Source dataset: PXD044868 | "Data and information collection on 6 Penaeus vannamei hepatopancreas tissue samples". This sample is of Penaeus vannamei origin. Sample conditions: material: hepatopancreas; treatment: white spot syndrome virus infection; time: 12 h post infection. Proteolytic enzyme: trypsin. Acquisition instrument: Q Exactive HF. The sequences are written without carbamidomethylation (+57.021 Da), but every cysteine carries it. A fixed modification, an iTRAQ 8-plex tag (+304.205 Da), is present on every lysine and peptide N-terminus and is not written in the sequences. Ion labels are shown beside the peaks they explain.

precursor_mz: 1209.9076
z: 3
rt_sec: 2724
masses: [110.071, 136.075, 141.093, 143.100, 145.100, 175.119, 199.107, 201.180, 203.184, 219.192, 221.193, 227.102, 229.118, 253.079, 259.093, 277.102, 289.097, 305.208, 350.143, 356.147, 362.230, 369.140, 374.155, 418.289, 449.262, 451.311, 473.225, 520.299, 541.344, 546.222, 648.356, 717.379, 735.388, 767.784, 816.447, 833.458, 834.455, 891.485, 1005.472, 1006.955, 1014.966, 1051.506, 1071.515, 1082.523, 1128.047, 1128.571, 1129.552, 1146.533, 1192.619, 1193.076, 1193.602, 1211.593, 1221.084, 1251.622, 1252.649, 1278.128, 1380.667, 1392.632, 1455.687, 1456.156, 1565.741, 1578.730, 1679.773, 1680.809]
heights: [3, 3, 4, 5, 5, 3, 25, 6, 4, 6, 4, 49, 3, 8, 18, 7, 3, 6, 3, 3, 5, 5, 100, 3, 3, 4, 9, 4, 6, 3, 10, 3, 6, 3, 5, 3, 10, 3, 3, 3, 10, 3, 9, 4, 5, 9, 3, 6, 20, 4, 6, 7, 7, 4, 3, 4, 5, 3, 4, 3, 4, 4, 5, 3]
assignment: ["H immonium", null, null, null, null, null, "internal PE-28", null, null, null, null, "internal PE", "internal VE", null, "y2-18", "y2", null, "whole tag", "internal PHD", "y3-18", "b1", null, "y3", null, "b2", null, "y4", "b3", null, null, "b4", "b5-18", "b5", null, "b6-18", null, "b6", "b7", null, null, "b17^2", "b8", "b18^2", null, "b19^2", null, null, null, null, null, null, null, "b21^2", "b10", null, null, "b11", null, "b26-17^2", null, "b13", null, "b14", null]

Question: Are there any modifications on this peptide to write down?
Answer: None to report.

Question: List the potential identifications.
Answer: {"GSAQSVGCTVEGQNPHDIIEGINDGSVEVPEE": "99%"}

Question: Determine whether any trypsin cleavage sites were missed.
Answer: No, none.

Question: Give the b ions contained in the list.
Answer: b1, b2, b3, b4, b5, b6, b7, b8, b10, b11, b13, b14, b17, b18, b19 and b21.

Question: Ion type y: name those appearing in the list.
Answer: y2, y3 and y4.